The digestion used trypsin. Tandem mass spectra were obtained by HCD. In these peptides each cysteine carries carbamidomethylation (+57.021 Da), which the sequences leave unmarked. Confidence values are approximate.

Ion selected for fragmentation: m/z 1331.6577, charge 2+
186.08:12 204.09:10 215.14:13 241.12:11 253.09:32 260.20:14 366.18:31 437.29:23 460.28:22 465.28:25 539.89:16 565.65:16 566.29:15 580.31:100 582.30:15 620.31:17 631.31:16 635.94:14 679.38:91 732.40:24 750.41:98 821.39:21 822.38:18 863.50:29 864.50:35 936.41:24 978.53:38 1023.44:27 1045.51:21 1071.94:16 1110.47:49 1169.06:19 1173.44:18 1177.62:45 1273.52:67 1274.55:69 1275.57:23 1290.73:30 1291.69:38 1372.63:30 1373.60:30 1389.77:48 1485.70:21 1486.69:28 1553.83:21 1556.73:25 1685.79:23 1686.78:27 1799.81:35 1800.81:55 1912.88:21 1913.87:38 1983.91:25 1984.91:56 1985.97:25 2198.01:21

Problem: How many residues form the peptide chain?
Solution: Peptide length = 24 residues.

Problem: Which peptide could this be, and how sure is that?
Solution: LTLHDVAIDQALVYSSDSNCAELK [99%]

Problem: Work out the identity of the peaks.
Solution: y2 +LK = 260.20, y4 +AE = 460.28, y5 +C = 620.31, y7 +SN = 821.39, y8 +D = 936.41, y9 +S = 1023.44, y10 +S = 1110.47, y11 +Y = 1273.52, y12 +V = 1372.63, y13 +L = 1485.70, y14 +A = 1556.73, y16 +DQ = 1799.81, y17 +I = 1912.88, y18 +A = 1983.91, y20 +DV = 2198.01, b2 +LT = 215.14, b4 +LH = 465.28, b5 +D = 580.31, b6 +V = 679.38, b7 +A = 750.41, b8 +I = 863.50, b9 +D = 978.53, b11 +QA = 1177.62, b13 +LV = 1389.77, b7-H2O = 732.40, a4 = 437.29, int. HD = 253.09, int. LHD = 366.18, y13 M+1 = 1486.69, y16 M+1 = 1800.81, y17 M+1 = 1913.87, y18 M+1 = 1984.91

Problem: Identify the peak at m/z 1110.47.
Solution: That peak, m/z 1110.47, is y10: the last 10 residues (SSDSNCAELK), charge 1+.

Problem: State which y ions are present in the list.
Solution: y2, y4, y5, y7, y8, y9, y10, y11, y12, y13, y14, y16, y17, y18 and y20.

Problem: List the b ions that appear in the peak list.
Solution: b2, b4, b5, b6, b7, b8, b9, b11 and b13.